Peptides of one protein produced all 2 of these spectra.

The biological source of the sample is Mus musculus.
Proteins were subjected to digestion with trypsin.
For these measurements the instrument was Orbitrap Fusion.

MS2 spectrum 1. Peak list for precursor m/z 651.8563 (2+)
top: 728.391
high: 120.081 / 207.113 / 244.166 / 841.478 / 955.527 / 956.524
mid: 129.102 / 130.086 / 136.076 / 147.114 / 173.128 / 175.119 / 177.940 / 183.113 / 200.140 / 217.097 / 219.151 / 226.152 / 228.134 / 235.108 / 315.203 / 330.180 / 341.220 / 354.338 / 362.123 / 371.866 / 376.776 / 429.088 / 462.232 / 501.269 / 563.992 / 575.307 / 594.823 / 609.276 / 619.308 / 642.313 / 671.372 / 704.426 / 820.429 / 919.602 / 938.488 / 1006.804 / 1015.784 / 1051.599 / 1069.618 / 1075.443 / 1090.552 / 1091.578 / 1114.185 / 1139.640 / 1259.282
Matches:
1. FSLNLGGIADAPK (near certain)
Explained peaks: 120.08 (imm F); 129.10 (y1-H2O); 130.09 (y1-NH3); 147.11 (y1); 200.14 (int(LN-CO)); 207.11 (a2); 217.10 (b2-H2O); 228.13 (int(LN)); 235.11 (b2); 244.17 (y2); 315.20 (y3); 330.18 (b3-H2O); 341.22 (int(LNL)); 462.23 (b4); 501.27 (y5); 671.37 (y7); 728.39 (y8); 841.48 (y9); 938.49 (y10-NH3); 955.53 (y10)

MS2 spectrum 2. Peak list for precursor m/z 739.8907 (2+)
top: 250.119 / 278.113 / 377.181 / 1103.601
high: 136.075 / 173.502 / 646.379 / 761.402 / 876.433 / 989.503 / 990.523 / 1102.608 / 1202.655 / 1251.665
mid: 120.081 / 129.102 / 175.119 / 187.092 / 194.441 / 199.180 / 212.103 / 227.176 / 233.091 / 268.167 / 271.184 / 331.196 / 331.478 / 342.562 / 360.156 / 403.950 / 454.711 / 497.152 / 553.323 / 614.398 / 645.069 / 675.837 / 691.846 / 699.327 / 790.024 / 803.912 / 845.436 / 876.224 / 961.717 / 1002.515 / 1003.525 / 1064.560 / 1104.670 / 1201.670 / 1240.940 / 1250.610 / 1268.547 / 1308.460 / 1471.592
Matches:
1. NYVLIDDIGDITK (near certain)
Explained peaks: 129.10 (y1-H2O); 136.08 (imm Y); 199.18 (int(LI-CO)); 227.18 (int(LI)); 250.12 (a2); 278.11 (b2); 360.16 (b3-NH3); 377.18 (b3); 646.38 (y6); 761.40 (y7); 876.43 (y8); 989.50 (y9); 1003.53 (b9); 1102.61 (y10); 1201.67 (y11)

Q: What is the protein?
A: Protein piccolo (Pclo, Q9QYX7).